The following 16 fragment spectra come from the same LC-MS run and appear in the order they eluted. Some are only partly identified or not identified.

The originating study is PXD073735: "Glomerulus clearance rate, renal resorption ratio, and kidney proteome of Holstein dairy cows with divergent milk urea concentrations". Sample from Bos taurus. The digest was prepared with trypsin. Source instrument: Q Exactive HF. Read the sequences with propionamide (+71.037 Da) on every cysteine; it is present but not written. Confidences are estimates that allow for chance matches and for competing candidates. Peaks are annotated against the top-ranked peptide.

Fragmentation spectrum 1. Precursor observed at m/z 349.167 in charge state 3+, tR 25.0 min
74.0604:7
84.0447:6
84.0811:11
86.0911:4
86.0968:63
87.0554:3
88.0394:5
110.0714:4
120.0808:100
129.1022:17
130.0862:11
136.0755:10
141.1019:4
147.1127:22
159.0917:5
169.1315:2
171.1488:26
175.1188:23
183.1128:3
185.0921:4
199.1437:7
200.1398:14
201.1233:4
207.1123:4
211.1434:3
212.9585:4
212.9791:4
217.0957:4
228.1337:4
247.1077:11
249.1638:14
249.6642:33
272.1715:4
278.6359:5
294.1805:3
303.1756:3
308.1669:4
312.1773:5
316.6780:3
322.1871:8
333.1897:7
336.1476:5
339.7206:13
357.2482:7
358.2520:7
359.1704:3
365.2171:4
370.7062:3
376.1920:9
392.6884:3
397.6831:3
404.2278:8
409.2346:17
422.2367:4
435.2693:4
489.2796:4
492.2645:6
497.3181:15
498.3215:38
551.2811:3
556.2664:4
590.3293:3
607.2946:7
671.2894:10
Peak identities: 175.1188 (y1); 312.1773 (y2); 409.2346 (y3); 556.2664 (y4); 278.6359 (y4^2+); 671.2894 (y5); 336.1476 (y5^2+); 392.6884 (y6^2+); 492.2645 (y4-CH4SO); 607.2946 (y5-CH4SO); 86.0968 (Imm-L/I); 87.0554 (Imm-N); 88.0394 (Imm-D); 110.0714 (Imm-H); 120.0808 (Imm-F)
Leading candidate: FNIDM(ox)PHR
Chance of being right: 0.99
Molecular formula: C45H68N14O13S
Stretches of unproven order: F1-N2

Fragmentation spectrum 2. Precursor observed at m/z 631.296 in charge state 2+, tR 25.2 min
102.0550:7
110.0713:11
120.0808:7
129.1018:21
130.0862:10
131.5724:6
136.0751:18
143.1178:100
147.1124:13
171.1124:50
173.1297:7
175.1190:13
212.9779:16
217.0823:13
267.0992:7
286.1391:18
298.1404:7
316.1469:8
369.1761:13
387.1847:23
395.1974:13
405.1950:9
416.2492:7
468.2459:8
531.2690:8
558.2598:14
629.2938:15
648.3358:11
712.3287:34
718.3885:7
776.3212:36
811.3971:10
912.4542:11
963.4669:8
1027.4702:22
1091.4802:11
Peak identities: 147.1124 (y1); 395.1974 (y3); 558.2598 (y4); 629.2938 (y5); 776.3212 (y6); 1091.4802 (y9); 171.1124 (b2); 286.1391 (b3); 387.1847 (b4); 129.1018 (y1-H2O); 130.0862 (y1-NH3); 712.3287 (y6-CH4SO); 811.3971 (y7-CH4SO); 1027.4702 (y9-CH4SO); 369.1761 (b4-H2O); 468.2459 (b5-H2O); 143.1178 (a2); 217.0823 (internal-DT); 298.1404 (internal-VDT-H2O); 316.1469 (internal-VDT); 136.0751 (Imm-Y)
Leading candidate: AVDTVM(ox)AYM(ox)TK
Chance of being right: 0.99
Molecular formula: C53H88N12O19S2
Stretches of unproven order: A1-V2, M9-T10

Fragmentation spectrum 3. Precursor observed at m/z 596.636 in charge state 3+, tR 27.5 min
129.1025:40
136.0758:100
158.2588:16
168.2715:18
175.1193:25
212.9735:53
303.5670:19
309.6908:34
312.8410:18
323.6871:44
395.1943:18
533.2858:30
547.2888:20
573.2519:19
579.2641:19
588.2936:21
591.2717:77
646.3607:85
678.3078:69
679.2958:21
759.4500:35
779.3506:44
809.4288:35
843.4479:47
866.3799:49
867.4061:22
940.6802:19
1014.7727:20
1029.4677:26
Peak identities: 591.2717 (y7); 678.3078 (y8); 779.3506 (y9); 866.3799 (y10); 547.2888 (b5); 646.3607 (b6); 323.6871 (b6^2+); 759.4500 (b7); 129.1025 (y1-H2O); 573.2519 (y7-H2O); 533.2858 (internal-PAHQV); 136.0758 (Imm-Y)
Leading candidate: IPAHQVLYSTSGGDASGK
Chance of being right: 0.90
Molecular formula: C77H122N22O27
Stretches of unproven order: I1-Q5, G12-K18

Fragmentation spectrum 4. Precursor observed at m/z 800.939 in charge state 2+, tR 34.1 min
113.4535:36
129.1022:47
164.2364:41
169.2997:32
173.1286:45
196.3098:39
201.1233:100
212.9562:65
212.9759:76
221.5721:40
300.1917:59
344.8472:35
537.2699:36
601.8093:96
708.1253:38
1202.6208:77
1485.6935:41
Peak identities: 1202.6208 (y11); 601.8093 (y11^2+); 201.1233 (b2); 300.1917 (b3); 129.1022 (y1-H2O); 173.1286 (a2)
Leading candidate: TVVVHGFTLGEKGEK
Chance of being right: 0.60

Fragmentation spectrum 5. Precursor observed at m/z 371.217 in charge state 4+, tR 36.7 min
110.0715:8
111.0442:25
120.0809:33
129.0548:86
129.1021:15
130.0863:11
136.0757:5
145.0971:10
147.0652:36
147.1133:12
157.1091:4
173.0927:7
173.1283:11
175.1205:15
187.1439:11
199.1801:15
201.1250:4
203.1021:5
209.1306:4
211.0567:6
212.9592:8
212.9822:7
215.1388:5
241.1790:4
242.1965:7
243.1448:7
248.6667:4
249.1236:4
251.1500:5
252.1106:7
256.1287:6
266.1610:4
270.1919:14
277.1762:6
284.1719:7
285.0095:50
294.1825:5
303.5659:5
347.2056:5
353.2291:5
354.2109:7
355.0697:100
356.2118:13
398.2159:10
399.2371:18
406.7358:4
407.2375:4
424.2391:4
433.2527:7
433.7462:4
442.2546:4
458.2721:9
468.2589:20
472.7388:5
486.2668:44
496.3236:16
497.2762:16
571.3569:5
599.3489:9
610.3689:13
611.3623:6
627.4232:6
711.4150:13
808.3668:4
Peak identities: 147.1133 (y1); 284.1719 (y2); 398.2159 (y3); 610.3689 (y5); 711.4150 (y6); 356.2118 (y6^2+); 406.7358 (y7^2+); 442.2546 (y8^2+); 270.1919 (b2); 399.2371 (b3); 486.2668 (b4); 599.3489 (b5); 129.1021 (y1-H2O); 130.0863 (y1-NH3); 266.1610 (y2-H2O); 347.2056 (y6-H2O^2+); 433.2527 (y8-H2O^2+); 433.7462 (y8-NH3^2+); 468.2589 (b4-H2O); 242.1965 (a2); 458.2721 (a4); 571.3569 (a5); 110.0715 (Imm-H); 407.2375 (y7^2+ isotope)
Leading candidate: RLESIATTLVNHK
Chance of being right: 0.99
Molecular formula: C64H112N20O20
Stretches of unproven order: R1-L2, L9-V10

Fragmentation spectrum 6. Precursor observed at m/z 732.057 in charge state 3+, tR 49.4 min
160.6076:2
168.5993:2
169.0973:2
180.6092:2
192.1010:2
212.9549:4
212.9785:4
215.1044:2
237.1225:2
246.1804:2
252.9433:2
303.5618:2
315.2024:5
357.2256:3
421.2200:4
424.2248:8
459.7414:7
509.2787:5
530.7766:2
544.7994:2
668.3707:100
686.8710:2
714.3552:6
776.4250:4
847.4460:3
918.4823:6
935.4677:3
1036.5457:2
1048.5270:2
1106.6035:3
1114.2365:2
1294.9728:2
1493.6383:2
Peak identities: 315.2024 (y3); 776.4250 (y8); 1106.6035 (y12); 847.4460 (b9); 424.2248 (b9^2+); 918.4823 (b10); 459.7414 (b10^2+); 509.2787 (b11^2+); 544.7994 (b12^2+)
Leading candidate: GPRPEPAAAAVAASTASAGVFPAK
Chance of being right: 0.90
Molecular formula: C97H156N28O30
Stretches of unproven order: G1-A9, A13-A16, S17-F21, P22-K24

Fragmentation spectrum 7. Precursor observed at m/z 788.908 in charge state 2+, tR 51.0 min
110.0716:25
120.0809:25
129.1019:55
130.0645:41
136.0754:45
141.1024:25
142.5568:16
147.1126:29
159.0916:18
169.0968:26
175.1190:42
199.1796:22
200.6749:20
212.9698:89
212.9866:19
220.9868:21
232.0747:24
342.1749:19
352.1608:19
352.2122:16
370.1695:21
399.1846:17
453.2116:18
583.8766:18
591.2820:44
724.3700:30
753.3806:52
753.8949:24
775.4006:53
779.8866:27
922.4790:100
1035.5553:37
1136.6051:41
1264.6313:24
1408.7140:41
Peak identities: 175.1190 (y1); 591.2820 (y6); 775.4006 (y8); 922.4790 (y9); 1035.5553 (y10); 1136.6051 (y11); 1408.7140 (y15); 753.3806 (y16^2+); 169.0968 (b2); 370.1695 (b5); 352.1608 (b5-H2O); 141.1024 (a2); 342.1749 (a5); 120.0809 (Imm-F)
Leading candidate: APGSGATIFALSSGQGR
Chance of being right: 0.99
Molecular formula: C67H109N21O23
Stretches of unproven order: G3-G5, A10-L11, S12-G16

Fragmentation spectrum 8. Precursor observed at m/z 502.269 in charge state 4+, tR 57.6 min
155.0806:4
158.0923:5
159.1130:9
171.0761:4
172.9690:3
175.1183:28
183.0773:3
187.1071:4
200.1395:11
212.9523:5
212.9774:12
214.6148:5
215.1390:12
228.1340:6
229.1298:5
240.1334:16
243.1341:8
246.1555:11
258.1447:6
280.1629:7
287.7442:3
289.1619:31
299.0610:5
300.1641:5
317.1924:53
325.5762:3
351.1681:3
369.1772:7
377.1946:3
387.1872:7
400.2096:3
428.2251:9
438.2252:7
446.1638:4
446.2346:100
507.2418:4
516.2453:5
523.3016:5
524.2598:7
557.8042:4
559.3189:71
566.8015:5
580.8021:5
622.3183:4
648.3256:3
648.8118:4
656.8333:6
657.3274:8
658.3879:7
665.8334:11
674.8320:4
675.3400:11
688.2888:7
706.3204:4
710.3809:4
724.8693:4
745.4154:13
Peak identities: 175.1183 (y1); 246.1555 (y2); 317.1924 (y3); 446.2346 (y4); 559.3189 (y5); 280.1629 (y5^2+); 658.3879 (y6); 745.4154 (y7); 258.1447 (b2); 387.1872 (b3); 524.2598 (b9^2+); 580.8021 (b10^2+); 674.8320 (b12^2+); 158.0923 (y1-NH3); 229.1298 (y2-NH3); 300.1641 (y3-NH3); 428.2251 (y4-H2O); 214.6148 (y4-H2O^2+); 240.1334 (b2-H2O); 369.1772 (b3-H2O); 516.2453 (b4-H2O); 688.2888 (b6-H2O); 622.3183 (b11-H2O^2+); 665.8334 (b12-H2O^2+); 159.1130 (internal-SV-CO); 187.1071 (internal-SV); 200.1395 (internal-NL-CO); 215.1390 (internal-LT); 228.1340 (internal-NL); 243.1341 (internal-LE)
Leading candidate: EKEFGDKVNLTSVLEAAR
Chance of being right: 0.99
Molecular formula: C87H144N24O30
Stretches of unproven order: E1-K2, F4-N9

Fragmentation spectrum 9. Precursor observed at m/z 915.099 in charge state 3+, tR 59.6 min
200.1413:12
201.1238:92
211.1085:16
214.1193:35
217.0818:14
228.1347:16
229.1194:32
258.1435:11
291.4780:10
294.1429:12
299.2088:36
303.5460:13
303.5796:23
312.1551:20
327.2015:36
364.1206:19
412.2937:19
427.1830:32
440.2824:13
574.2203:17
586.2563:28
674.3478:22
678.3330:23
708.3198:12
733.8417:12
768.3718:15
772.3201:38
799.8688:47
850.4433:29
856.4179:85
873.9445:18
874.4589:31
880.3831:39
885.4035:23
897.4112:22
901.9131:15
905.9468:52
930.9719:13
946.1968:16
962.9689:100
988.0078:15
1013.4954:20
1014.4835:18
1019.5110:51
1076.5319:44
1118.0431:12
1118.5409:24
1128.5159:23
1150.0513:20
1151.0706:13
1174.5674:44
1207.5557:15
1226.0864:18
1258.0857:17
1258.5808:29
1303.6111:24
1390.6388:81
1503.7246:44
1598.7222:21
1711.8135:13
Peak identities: 586.2563 (y4); 772.3201 (y6); 885.4035 (y7); 1013.4954 (y8); 1128.5159 (y9); 678.3330 (y12^2+); 1598.7222 (y14); 799.8688 (y14^2+); 1711.8135 (y15); 856.4179 (y15^2+); 905.9468 (y16^2+); 962.9689 (y17^2+); 1019.5110 (y18^2+); 1076.5319 (y19^2+); 1150.0513 (y20^2+); 1207.5557 (y21^2+); 1258.0857 (y22^2+); 229.1194 (b2); 258.1435 (y2-H2O); 708.3198 (y6-CH4SO); 733.8417 (y13-H2O^2+); 873.9445 (y16-CH4SO^2+); 930.9719 (y17-CH4SO^2+); 1118.0431 (y20-CH4SO^2+); 1226.0864 (y22-CH4SO^2+); 211.1085 (b2-H2O); 312.1551 (b3-H2O); 427.1830 (b4-H2O); 574.2203 (b5-H2O); 201.1238 (a2); 200.1413 (internal-NL-CO); 217.0818 (internal-TD); 228.1347 (internal-NL); 299.2088 (internal-KLG); 1118.5409 (y20-CH4SO^2+ isotope); 1258.5808 (y22^2+ isotope)
Leading candidate: EVTDM(ox)NLNVINEGGIDKLGEYM(ox)EK
Chance of being right: 0.99
Molecular formula: C115H187N29O44S2
Stretches of unproven order: E1-V2, N11-E12, G13-I15, G19-E20, Y21-K24
Likely also present: GVGIISEGNETVEDIAAR, charge 2, m/z 915.46; its peaks: 214.1193 (b3); 327.2015 (b4); 674.3478 (y6); 874.4589 (y8); 1174.5674 (y11); 1303.6111 (y12); 1390.6388 (y13); 1503.7246 (y14)

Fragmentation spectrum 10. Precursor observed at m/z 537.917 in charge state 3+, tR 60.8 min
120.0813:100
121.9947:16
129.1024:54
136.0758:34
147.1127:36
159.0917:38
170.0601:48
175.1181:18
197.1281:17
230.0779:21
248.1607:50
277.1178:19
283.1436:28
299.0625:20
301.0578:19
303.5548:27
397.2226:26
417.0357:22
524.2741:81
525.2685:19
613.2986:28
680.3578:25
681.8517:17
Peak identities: 147.1127 (y1); 248.1607 (y2); 524.2741 (y4); 680.3578 (y6); 397.2226 (b3); 613.2986 (b5); 129.1024 (y1-H2O); 230.0779 (internal-GDG); 277.1178 (internal-FE); 120.0813 (Imm-F); 159.0917 (Imm-W)
Leading candidate: WPLSEM(ox)GDGVFETK
Chance of being right: 0.90
Molecular formula: C72H106N16O24S
Stretches of unproven order: W1-L3, S4-E5, M6-D8, G9-V10, F11-E12

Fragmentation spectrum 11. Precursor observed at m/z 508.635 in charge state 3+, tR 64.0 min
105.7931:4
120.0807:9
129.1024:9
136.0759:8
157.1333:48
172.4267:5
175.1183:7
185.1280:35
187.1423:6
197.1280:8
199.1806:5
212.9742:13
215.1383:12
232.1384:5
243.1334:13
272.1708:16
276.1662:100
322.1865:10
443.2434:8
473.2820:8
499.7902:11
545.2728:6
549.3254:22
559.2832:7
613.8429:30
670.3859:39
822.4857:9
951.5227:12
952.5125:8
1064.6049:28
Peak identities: 175.1183 (y1); 276.1662 (y2); 559.2832 (y5); 443.2434 (y8^2+); 499.7902 (y9^2+); 549.3254 (y10^2+); 613.8429 (y11^2+); 670.3859 (y12^2+); 185.1280 (b2); 157.1333 (a2); 215.1383 (internal-LE-CO); 243.1334 (internal-LE)
Leading candidate: ALLEVLGRLPADTR
Chance of being right: 0.99
Molecular formula: C67H118N20O20
Stretches of unproven order: A1-L2, G7-L9, P10-D12

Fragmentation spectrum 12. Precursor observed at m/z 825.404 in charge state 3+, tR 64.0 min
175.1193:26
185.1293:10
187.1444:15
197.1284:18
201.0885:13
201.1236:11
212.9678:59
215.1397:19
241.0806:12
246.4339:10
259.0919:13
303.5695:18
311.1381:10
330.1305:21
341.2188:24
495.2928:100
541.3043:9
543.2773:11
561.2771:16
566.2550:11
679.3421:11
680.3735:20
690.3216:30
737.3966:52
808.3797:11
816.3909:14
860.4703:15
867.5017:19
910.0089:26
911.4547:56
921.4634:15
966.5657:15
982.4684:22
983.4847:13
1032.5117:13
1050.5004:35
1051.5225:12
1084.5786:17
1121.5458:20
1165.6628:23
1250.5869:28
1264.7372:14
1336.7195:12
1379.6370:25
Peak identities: 341.2188 (y3); 495.2928 (y5); 680.3735 (y8); 737.3966 (y9); 911.4547 (y11); 566.2550 (b5); 679.3421 (b6); 808.3797 (b7); 921.4634 (b8); 1050.5004 (b9); 1121.5458 (b10); 561.2771 (b10^2+); 1250.5869 (b11); 1379.6370 (b12); 690.3216 (b12^2+); 1032.5117 (b9-H2O); 185.1293 (internal-LA); 201.0885 (internal-EA); 241.0806 (internal-EE-H2O); 259.0919 (internal-EE); 330.1305 (internal-EAE)
Leading candidate: ADEHILELEAEELASSGGGAPGPPK
Chance of being right: 0.99
Molecular formula: C106H168N28O40
Stretches of unproven order: A1-I5, L13-A14, G18-A20, P21-G22, P23-K25

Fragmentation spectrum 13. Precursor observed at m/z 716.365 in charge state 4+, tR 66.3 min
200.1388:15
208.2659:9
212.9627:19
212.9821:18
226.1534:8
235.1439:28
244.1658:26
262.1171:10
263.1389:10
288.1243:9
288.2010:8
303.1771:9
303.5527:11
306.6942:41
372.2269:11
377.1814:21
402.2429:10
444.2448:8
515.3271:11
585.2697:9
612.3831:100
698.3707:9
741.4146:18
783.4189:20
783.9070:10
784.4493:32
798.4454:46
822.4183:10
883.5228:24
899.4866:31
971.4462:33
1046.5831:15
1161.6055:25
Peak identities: 303.1771 (y2); 402.2429 (y3); 515.3271 (y4); 612.3831 (y5); 306.6942 (y5^2+); 741.4146 (y6); 798.4454 (y7); 899.4866 (y8); 263.1389 (b2); 377.1814 (b3); 235.1439 (a2); 226.1534 (internal-PK); 262.1171 (internal-FN)
Leading candidate: VYNIEFNPPKTM(ox)GIDDLTGEPLVQR
Chance of being right: 0.90
Molecular formula: C127H200N32O41S
Stretches of unproven order: V1-Y2, I4-L17, Q24-R25

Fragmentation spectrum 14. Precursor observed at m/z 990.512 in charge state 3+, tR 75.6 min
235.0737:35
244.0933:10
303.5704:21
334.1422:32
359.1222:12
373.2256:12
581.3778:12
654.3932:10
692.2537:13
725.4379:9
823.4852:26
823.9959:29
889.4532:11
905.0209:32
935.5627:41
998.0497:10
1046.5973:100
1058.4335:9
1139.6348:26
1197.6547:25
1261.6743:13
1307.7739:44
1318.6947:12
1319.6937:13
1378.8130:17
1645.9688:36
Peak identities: 581.3778 (y5); 935.5627 (y9); 1307.7739 (y12); 654.3932 (y12^2+); 1378.8130 (y13); 1645.9688 (y16); 823.4852 (y16^2+); 905.0209 (y17^2+); 1046.5973 (y20^2+); 1139.6348 (y21^2+); 1318.6947 (y24^2+); 235.0737 (b2); 334.1422 (b3); 692.2537 (b6); 244.0933 (internal-DQ)
Leading candidate: M(ox)SVDQDWPSVYPVAAPFKPSAVPLPVR
Chance of being right: 0.90
Molecular formula: C138H209N33O38S
Stretches of unproven order: M1-S2, D4-D6, P8-V10, P12-A14, P16-K18, P19-V22, P23-R27

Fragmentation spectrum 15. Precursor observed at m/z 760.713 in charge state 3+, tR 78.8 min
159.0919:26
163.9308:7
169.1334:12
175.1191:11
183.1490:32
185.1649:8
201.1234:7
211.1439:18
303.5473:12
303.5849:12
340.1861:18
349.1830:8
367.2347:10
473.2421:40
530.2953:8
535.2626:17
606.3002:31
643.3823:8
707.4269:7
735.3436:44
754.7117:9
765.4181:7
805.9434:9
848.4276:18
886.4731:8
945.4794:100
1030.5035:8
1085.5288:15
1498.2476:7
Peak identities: 175.1191 (y1); 349.1830 (y3); 535.2626 (y4); 606.3002 (y5); 735.3436 (y6); 848.4276 (y7); 945.4794 (y8); 473.2421 (y8^2+); 530.2953 (b5); 643.3823 (b6); 1085.5288 (y10-H2O); 886.4731 (b9-H2O); 754.7117 (precursor-H2O^3+); 183.1490 (internal-PI-CO); 201.1234 (internal-LS); 211.1439 (internal-PI); 340.1861 (internal-PIE); 367.2347 (internal-PVGL); 159.0919 (Imm-W)
Leading candidate: YPVGLLSSSWSGTPIEAWSSR
Chance of being right: 0.90
Molecular formula: C104H154N26O32
Stretches of unproven order: Y1-L5, S7-T13

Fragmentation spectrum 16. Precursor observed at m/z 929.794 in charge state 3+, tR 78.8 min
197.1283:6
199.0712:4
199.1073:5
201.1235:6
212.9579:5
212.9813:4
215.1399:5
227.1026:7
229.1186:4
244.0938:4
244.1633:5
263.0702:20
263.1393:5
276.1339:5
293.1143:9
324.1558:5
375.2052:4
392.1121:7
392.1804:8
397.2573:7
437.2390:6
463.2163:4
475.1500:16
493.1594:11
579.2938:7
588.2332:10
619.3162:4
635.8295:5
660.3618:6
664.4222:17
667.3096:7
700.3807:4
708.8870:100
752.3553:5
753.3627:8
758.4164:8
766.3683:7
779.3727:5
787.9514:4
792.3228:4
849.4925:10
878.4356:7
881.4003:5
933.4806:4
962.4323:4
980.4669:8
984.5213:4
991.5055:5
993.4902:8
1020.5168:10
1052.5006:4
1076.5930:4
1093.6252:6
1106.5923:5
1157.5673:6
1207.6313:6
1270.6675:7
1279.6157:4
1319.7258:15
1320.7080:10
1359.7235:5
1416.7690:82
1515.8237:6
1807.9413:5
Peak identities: 397.2573 (y3); 664.4222 (y6); 849.4925 (y8); 1093.6252 (y10); 1319.7258 (y12); 660.3618 (y12^2+); 1416.7690 (y13); 708.8870 (y13^2+); 1515.8237 (y14); 758.4164 (y14^2+); 1807.9413 (y16); 263.0702 (b2); 392.1121 (b3); 493.1594 (b4); 1076.5930 (y10-NH3); 700.3807 (y13-NH3^2+); 199.0712 (b2-CH4SO); 475.1500 (b4-H2O); 588.2332 (b5-H2O); 792.3228 (b7-H2O); 962.4323 (b9-H2O); 197.1283 (internal-VP); 199.1073 (internal-PE-CO); 201.1235 (internal-EV-CO); 215.1399 (internal-TI); 227.1026 (internal-PE); 229.1186 (internal-EV); 263.1393 (internal-VY); 276.1339 (internal-GFA); 293.1143 (internal-YE); 324.1558 (internal-PPE); 375.2052 (internal-GFAV); 392.1804 (internal-VYE); 437.2390 (internal-PPEL); 463.2163 (internal-AVYE)
Leading candidate: DM(ox)ETIGFAVYEVPPELMGQPAVHLK
Chance of being right: 0.90
Molecular formula: C126H195N29O38S2
Stretches of unproven order: D1-M2, I5-V9, Y10-E11, P14-E15, L16-M17, G18-Q19, P20-V22, H23-K25